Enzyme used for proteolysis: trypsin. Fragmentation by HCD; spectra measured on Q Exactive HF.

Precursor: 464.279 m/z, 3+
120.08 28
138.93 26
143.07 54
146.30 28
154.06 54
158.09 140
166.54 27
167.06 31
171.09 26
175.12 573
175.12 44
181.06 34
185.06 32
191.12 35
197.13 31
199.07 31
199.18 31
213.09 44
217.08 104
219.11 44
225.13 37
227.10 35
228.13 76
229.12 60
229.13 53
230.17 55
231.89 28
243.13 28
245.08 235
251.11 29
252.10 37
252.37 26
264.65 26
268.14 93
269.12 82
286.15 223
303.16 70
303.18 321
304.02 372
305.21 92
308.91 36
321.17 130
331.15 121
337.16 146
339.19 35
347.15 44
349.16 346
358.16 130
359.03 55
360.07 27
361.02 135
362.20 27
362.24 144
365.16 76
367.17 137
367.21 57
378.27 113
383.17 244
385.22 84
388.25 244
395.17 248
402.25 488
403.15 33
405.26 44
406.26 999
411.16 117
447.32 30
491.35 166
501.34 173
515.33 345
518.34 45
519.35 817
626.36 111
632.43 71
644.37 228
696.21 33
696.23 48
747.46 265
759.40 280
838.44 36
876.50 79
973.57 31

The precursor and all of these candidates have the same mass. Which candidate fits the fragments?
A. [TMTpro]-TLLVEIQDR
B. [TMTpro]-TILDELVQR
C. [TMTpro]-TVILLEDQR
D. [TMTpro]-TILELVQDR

Answer: B
Number of matched b and y ions: 5 for A, 11 for B, 3 for C and 5 for D.

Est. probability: 99%
Identified fragments: {"158.09": "y1-NH3", "175.12": "y1", "217.08": "int(DE-CO)", "228.13": "int(VQ)", "229.12": "int(LD)", "243.13": "int(EL)", "245.08": "int(DE)", "286.15": "y2-NH3", "303.18": "y2", "305.21": "whole tag", "358.16": "int(LDE)", "378.27": "a1", "385.22": "y3-NH3", "402.25": "y3", "406.26": "b1", "491.35": "a2", "501.34": "b2-H2O", "515.33": "y4", "519.35": "b2", "626.36": "y5-H2O", "632.43": "b3", "644.37": "y5", "747.46": "b4", "759.40": "y6", "876.50": "b5"}